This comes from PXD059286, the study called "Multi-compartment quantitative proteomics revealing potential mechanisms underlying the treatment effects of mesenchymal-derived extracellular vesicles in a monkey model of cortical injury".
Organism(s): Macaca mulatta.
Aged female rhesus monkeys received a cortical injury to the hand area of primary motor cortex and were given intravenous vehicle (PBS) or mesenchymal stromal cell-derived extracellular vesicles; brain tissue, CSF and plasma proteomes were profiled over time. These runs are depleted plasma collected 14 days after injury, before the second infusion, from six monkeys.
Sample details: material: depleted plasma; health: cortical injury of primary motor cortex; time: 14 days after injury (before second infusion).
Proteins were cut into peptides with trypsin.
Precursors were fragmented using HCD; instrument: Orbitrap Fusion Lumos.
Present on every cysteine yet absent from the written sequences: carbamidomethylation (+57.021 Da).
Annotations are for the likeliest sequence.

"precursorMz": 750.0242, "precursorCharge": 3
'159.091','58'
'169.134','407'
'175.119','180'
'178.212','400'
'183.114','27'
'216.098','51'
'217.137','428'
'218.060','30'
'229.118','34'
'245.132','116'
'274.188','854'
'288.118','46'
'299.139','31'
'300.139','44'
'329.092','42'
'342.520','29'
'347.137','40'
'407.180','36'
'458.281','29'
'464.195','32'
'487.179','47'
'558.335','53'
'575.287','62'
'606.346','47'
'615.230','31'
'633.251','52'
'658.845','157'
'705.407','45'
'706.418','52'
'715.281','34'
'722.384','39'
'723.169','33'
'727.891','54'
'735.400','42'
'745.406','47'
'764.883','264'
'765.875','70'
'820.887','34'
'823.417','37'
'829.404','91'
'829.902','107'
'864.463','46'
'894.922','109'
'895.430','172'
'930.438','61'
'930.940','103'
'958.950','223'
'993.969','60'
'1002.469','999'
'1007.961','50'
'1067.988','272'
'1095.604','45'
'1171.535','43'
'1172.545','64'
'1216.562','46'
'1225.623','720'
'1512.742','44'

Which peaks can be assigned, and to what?
y1 +R 175.119, y2 +V 274.188, y5 +GQV 558.335, y6 +F 705.407, y10^2 658.845, y12^2 +PD 764.883, y13^2 +E 829.404, y14^2 +M 894.922, y15^2 +A 930.438, y16^2 +G 958.950, y17^2 +S 1002.469, y18^2 +M 1067.988, b2 +IM 245.132, y13-NH3^2 820.887, a2 217.137, int. SGA 216.098, int. MSGA 347.137, y13^2 M+1 829.902, y14^2 M+1 895.430, y15^2 M+1 930.940

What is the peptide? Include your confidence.
IMSGAMEPDREYYFGQVVR - 0.99

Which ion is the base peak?
m/z 1002.469: y17^2, the last 17 residues (SGAMEPDREYYFGQVVR), charge 2+.

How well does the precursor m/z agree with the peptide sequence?
Error in ppm: +2.4 (calculated m/z 750.0224).

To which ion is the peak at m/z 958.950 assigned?
What appears at m/z 958.950 is y16^2, namely the last 16 residues (GAMEPDREYYFGQVVR), charge 2+.